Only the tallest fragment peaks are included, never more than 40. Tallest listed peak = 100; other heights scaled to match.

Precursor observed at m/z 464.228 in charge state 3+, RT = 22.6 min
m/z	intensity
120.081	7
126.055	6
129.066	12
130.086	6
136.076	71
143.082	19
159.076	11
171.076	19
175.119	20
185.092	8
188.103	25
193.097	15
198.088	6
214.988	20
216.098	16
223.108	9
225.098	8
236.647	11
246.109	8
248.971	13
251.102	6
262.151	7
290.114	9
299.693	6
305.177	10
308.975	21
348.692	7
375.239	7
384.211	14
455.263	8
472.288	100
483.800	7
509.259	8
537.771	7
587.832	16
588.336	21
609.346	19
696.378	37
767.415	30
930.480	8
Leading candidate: NTTGSYASHPLSR
Estimated probability: 99%
Explained intensity: 69%
Bonds covered: 11 of 12
Order not shown by the fragments: N1-T2
Fragment matches: y1 = 175.119, y2 = 262.151, y3 = 375.239, y4 = 472.288, y4++ = 236.647, y5 = 609.346, y5++ = 305.177, y6 = 696.378, y6++ = 348.692, y7 = 767.415, y7++ = 384.211, y8 = 930.480, y9++ = 509.259, y10++ = 537.771, b2 = 216.098, y4-NH3 = 455.263, b2-H2O = 198.088, a2 = 188.103, int(TG) = 159.076, int(SY-CO) = 223.108, int(SH) = 225.098, int(TGS) = 246.109, int(SY) = 251.102, imm(Y) = 136.076

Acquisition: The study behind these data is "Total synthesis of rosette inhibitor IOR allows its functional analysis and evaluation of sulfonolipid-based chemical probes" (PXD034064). Proteins were digested with trypsin.